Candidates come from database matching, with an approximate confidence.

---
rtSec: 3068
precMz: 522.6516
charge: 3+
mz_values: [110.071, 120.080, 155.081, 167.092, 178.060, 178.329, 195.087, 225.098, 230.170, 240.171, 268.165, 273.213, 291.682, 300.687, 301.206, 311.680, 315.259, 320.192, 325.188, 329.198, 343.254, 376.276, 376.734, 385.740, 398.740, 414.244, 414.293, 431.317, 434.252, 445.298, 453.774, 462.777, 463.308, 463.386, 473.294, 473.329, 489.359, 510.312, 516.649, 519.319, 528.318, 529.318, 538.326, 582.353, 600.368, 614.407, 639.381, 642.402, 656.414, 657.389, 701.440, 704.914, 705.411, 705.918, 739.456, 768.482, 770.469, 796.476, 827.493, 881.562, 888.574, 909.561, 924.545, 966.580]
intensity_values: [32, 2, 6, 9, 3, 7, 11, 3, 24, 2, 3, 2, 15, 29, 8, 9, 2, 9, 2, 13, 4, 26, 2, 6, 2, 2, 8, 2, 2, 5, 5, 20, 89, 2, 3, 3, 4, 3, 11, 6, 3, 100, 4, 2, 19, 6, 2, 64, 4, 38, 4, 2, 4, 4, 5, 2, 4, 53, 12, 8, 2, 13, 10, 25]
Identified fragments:
| m/z | ion |
|---|---|
| 376.276 | y1 |
| 463.308 | y2 |
| 600.368 | y3 |
| 300.687 | y3^2+ |
| 657.389 | y4 |
| 329.198 | y4^2+ |
| 770.469 | y5 |
| 385.740 | y5^2+ |
| 827.493 | y6 |
| 924.545 | y7 |
| 462.777 | y7^2+ |
| 519.319 | y8^2+ |
| 301.206 | b1 |
| 414.293 | b2 |
| 529.318 | b3 |
| 642.402 | b4 |
| 739.456 | b5 |
| 796.476 | b6 |
| 909.561 | b7 |
| 966.580 | b8 |
| 445.298 | y2-H2O |
| 582.353 | y3-H2O |
| 291.682 | y3-H2O^2+ |
| 639.381 | y4-H2O |
| 320.192 | y4-H2O^2+ |
| 376.734 | y5-H2O^2+ |
| 453.774 | y7-H2O^2+ |
| 510.312 | y8-H2O^2+ |
| 273.213 | a1 |
| 614.407 | a4 |
| 768.482 | a6 |
| 881.562 | a7 |
| 516.649 | parent-H2O^3+ |
| 155.081 | internal PG |
| 167.092 | internal GH-CO |
| 195.087 | internal GH |
| 225.098 | internal HS |
| 268.165 | internal LPG |
| 325.188 | internal PGLG |
| 110.071 | imm. H |
| 230.170 | cleaved tag |
Candidate peptides:
1. [TMT6plex]-AIDLPGLGHSK[TMT6plex]: very high
Theoretical neutral mass: 1564.9343 Da | Mass error: -0.8 ppm | Protein: Putative protein-lysine deacylase ABHD14B (ABHD14B, Q96IU4) | Position in protein: 66-76 | Measured neutral mass: 1564.933 Da | Peptide ends: one end was not made by the enzyme | Order taken from the database: none

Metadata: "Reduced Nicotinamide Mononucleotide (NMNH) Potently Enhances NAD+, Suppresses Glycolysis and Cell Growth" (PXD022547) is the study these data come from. The sample is from Homo sapiens. Experimental condition: material: cultured cells. The peptides come from proteins digested with trypsin. Spectra were acquired by HCD fragmentation; the instrument was Orbitrap Fusion Lumos.